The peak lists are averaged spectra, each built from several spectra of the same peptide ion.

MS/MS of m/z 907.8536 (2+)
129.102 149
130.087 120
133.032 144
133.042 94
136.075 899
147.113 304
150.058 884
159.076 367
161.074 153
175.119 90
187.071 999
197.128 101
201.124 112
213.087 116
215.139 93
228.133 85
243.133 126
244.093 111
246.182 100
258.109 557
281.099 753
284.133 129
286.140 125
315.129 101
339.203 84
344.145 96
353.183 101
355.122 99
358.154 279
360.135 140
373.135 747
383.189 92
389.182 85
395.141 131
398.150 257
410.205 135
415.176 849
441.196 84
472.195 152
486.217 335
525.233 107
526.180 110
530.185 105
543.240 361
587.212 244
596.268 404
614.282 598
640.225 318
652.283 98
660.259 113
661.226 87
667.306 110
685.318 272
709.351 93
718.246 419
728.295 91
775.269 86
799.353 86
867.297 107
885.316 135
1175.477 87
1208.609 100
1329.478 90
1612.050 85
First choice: DAADLGAAGGMGGMGGMGGMM (confidence 0.99)
Formula: C69H115N21O26S5 | Bonds covered: 14 of 20 | From protein: Chaperonin GroEL (groEL, P0A6F5) | Residues: 528-548 | Protein's organism: Escherichia coli | Order not fixed by the main ion series: D1-A2, G12-M14
Matched peaks: y1 = 150.058; a2 = 159.076; b2 = 187.071; b3 = 258.109; y2 = 281.099; internal DLG = 286.140; b4-H2O = 355.122; b4 = 373.135; y4 = 395.141; b5 = 486.217; b6-H2O = 525.233; y5 = 526.180; b6 = 543.240; b7-H2O = 596.268; b7 = 614.282; y7 = 640.225; b8-H2O = 667.306; b8 = 685.318; b10 = 799.353; y10 = 885.316; b14 = 1175.477; y16 = 1329.478

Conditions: Organism of origin: Escherichia coli. Fragmentation | HCD.